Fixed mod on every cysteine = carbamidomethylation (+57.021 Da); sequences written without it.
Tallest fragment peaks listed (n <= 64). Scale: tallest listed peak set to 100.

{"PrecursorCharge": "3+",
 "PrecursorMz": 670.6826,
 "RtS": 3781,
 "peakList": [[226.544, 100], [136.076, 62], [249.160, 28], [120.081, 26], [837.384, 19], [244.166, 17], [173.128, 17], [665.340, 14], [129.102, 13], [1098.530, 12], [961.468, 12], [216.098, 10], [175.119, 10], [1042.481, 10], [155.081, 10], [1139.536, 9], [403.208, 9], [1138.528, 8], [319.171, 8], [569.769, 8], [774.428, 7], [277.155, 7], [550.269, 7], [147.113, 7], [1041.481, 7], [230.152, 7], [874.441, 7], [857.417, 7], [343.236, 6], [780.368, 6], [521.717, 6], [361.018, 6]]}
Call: TKLTVIDTPGFGDYVNNR - 99%
Molecular formula: C89H140N24O29
Theoretical neutral mass: 2009.0218 Da
Backbone bonds with an ion: 9 of 17
Residues whose order the peaks leave open: T1-K2, T4-T8, G10-F11, Y14-V15
Labelled peaks: Y immonium 136.076; F immonium 120.081; y7 837.384; y5 665.340; y1 175.119; y10 isotope 1139.536; y3 403.208; y10 1138.528; y10++ 569.769; y9 1041.481; b2 230.152; b3 343.236; y6 780.368

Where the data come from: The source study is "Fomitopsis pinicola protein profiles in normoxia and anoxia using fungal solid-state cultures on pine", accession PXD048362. Source organism: Fomitopsis pinicola. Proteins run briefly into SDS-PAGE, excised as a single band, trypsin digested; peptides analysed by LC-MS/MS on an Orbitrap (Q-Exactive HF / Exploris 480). The peptides result from digestion with trypsin. The instrument was Orbitrap Exploris 480.